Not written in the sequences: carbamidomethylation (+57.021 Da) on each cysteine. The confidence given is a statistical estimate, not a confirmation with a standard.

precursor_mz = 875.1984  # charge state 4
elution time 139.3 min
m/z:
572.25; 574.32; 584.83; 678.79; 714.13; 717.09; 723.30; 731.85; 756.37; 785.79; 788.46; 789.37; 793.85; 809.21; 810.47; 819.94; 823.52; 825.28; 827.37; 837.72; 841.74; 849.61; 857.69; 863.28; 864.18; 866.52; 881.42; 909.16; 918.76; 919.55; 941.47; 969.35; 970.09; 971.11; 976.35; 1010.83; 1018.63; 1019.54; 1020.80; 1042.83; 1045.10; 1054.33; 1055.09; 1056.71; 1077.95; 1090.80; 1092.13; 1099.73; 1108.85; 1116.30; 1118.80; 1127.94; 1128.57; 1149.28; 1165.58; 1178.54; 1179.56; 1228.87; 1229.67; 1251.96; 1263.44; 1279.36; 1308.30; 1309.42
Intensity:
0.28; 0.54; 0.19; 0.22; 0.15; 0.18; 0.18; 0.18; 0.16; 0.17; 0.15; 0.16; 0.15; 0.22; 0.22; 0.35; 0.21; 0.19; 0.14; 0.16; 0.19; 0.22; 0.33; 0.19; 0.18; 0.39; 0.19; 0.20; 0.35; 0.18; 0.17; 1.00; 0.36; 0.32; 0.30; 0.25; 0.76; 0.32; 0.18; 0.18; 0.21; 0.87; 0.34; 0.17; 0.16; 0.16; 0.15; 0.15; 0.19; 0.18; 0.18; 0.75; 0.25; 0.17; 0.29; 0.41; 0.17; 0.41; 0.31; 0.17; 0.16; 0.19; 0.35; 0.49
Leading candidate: ASRQEPSQGTTTFAVTSILRVAAEDWKKGDTF
Conf.: 0.99
Not ruled out: none
PTMs: none
Molecular formula: C153H241N43O51
Mass error: +1.7 ppm
Cleavages seen: 12 of 31
Source protein: Immunoglobulin heavy constant alpha 1 (IGHA1, P01876)
Residues: 280-311
Residues whose order the peaks leave open: A1-E5, P6-S7, Q8-G9, S17-V21, A22-E24, W26-F32
Labelled peaks: 572.25: b5+ | 731.85: b14++ | 756.37: b7+ | 881.42: y7+ | 918.76: y16++ | 941.47: b9+ | 969.35: y17++ | 1018.63: y18++ | 1054.33: y19++ | 1116.30: b21++ | 1127.94: y20++ | 1228.87: y22++ | 1251.96: b24++ | 1279.36: y23++ | 1309.42: b25++

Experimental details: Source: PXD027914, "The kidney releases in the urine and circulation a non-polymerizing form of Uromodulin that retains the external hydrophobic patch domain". In terms of species, the sample is from Homo sapiens. Protease for the digest: chymotrypsin. Fragmented using CID. Fragment masses are of low resolution, good to about 0.5 m/z.